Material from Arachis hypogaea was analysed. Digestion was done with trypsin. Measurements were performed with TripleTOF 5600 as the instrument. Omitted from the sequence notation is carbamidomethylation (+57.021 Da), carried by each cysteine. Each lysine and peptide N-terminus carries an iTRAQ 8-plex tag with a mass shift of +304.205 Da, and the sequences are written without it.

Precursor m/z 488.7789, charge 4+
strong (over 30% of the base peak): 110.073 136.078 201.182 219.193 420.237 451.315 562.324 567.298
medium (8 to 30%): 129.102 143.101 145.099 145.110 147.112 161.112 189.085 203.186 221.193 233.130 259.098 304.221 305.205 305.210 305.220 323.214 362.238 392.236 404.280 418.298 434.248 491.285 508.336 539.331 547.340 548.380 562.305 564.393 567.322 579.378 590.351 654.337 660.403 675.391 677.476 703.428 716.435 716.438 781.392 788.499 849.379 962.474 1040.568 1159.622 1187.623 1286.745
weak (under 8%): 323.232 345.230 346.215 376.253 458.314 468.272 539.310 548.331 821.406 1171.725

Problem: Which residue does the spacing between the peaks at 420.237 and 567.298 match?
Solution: The observed gap, 147.061, agrees with the residue mass of phenylalanine (F), 147.068.

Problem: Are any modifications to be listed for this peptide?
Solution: No, none.

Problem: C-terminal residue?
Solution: It is lysine (K).

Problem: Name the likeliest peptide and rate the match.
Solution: DFVDTLLQHQK
Estimated probability: 99%

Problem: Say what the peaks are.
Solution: {"110.073": "immonium H", "305.210": "intact tag", "420.237": "b1", "451.315": "y1", "539.310": "a2", "567.298": "b2", "579.378": "y2", "716.435": "y3", "781.392": "b4", "1171.725": "y7", "1286.745": "y8"}

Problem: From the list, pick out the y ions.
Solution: y1, y2, y3, y7 and y8.